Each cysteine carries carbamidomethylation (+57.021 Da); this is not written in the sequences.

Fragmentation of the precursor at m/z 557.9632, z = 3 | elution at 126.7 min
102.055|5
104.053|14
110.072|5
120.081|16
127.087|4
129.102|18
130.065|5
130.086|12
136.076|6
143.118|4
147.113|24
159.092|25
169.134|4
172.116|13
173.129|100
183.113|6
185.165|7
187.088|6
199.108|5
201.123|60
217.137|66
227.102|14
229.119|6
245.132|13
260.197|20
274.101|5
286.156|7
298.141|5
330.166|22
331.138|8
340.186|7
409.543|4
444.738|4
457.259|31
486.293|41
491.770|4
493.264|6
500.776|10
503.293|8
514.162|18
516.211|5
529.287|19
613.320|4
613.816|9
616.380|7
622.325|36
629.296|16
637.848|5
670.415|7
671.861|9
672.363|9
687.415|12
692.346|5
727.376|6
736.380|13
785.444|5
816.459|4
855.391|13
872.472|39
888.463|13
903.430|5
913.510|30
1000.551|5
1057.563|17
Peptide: SLEVWGSPEALAREK - 0.99
Modified residues: none | Calculated monoisotopic mass: 1670.8628 Da | Share of listed intensity explained: 59% | Observed mass: 1670.868 Da
Explained peaks:
147.113	y1
503.293	y4
616.380	y5
687.415	y6
816.459	y7
913.510	y8
457.259	y8^2
1000.551	y9
500.776	y9^2
1057.563	y10
529.287	y10^2
622.325	y11^2
671.861	y12^2
736.380	y13^2
201.123	b2
330.166	b3
129.102	y1-H2O
130.086	y1-NH3
491.770	y9-H2O^2
613.320	y11-H2O^2
613.816	y11-NH3^2
727.376	y13-H2O^2
183.113	b2-H2O
173.129	a2
199.108	int. PE-CO
227.102	int. PE
229.119	int. EV
286.156	int. VW
298.141	int. PEA
331.138	int. WGS
102.055	immonium E
159.092	immonium W
672.363	y12^2 M+1

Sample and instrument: Material from Homo sapiens was analysed. The sample: material: colorectal tissue, microdissected cells (FFPE); clinical group: adenoma. Proteolytic enzyme: trypsin. Fragmentation | HCD.